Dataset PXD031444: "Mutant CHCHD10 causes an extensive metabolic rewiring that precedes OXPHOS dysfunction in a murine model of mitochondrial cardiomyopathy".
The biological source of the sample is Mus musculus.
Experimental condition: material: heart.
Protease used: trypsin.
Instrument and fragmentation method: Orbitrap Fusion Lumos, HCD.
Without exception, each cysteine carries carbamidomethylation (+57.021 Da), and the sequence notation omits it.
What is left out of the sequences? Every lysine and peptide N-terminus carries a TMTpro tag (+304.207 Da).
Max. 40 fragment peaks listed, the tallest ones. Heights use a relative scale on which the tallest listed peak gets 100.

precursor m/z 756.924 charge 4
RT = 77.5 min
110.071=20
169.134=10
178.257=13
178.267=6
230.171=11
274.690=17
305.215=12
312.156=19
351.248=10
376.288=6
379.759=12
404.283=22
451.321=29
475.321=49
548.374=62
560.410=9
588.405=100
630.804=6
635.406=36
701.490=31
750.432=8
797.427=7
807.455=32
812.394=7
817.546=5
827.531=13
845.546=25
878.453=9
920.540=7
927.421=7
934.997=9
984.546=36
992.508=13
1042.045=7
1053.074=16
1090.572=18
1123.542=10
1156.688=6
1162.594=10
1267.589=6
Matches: {"VALIGSPVDLTYRYDHLGDSPK": 0.99}
Modified residues: only the fixed ones | Elemental formula: C125[13C]14H220N30[15N]4O40 | Calculated mass: 3023.6577 Da | Intensity explained: 87% | Bond coverage: 16 of 21 | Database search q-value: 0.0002 | Taxon: Mus musculus | Observed mass: 3023.667 Da | Stretches of unproven order: G5-S6, T11-D15
Peak identities: 451.321 (y(1)+ +K) | 548.374 (y(2)+ +P) | 274.690 (y(2)++) | 635.406 (y(3)+ +S) | 750.432 (y(4)+ +D) | 807.455 (y(5)+ +G) | 920.540 (y(6)+ +L) | 878.453 (y(12)++) | 934.997 (y(13)++ +L) | 992.508 (y(14)++ +D) | 1042.045 (y(15)++ +V) | 1090.572 (y(16)++ +P) | 1162.594 (y(18)++ +GS) | 404.283 (b(1)+ +V) | 475.321 (b(2)+ +A) | 588.405 (b(3)+ +L) | 701.490 (b(4)+ +I) | 845.546 (b(6)+ +GS) | 1156.688 (b(9)+ +PVD) | 984.546 (b(15)++) | 1053.074 (b(16)++ +H) | 797.427 (b(19)+++ +LGD) | 827.531 (b(6)-H2O+) | 376.288 (a(1)+) | 560.410 (a(3)+) | 817.546 (a(6)+) | 312.156 (internal-PVD) | 110.071 (imm(H)) | 305.215 (intact tag)